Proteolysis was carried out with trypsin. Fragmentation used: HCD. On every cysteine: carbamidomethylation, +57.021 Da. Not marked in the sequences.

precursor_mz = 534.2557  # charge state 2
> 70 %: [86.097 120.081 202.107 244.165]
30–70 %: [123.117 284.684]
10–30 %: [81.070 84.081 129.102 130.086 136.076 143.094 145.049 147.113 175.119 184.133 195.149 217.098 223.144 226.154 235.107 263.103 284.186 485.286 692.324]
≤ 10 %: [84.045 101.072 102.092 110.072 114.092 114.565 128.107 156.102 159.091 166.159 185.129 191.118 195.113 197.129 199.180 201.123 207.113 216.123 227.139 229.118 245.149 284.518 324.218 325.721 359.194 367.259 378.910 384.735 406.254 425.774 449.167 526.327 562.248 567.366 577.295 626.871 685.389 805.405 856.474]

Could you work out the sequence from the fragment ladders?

The precursor has m/z 534.2557 and charge 2+, which gives a neutral mass of 1066.497 Da.

y series, reading in from the C-terminus, initial value water plus a proton (19.018):
y1 147.113: +128.095 = K
y2 244.165: +97.052 = P
y3 359.194: +115.029 = D
y5 577.295: +218.101 = a gap that could be A + F
y6 692.324: +115.029 = D
y7 805.405: +113.081 = L/I
Last y ion to MH+: 262.10 = a gap that could be D + F, or M + M

Beginning at a proton (1.007), read the b ions from the N-terminus:
b2 263.103: +262.096 = a gap that could be D + F, or M + M
b? 562.248: +299.145 = a gap that could be L/I + W

Across the two ladders, b 562.248 to the complement of y 577.295: 71.03 = A
Across the two ladders, b 562.248 to the complement of y 359.194: 147.07 = F

What the steps support is [262.096]LDAFDPK; they leave the rest open. Each L may be isoleucine.

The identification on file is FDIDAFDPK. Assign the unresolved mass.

262.096 = FD (calculated 262.095)
Whole peptide: calculated 1066.497 Da, measured 1066.497.

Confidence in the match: very strong, 99%
Labelled peaks: 147.113 is y_1; 244.165 is y_2; 359.194 is y_3; 577.295 is y_5; 692.324 is y_6; 805.405 is y_7; 263.103 is b_2; 562.248 is b_5; 129.102 is y_1-H2O; 130.086 is y_1-NH3; 226.154 is y_2-H2O; 227.139 is y_2-NH3; 235.107 is a_2; 449.167 is internal-DAFD; 84.081 is imm(K-NH3); 86.097 is imm(L/I); 120.081 is imm(F)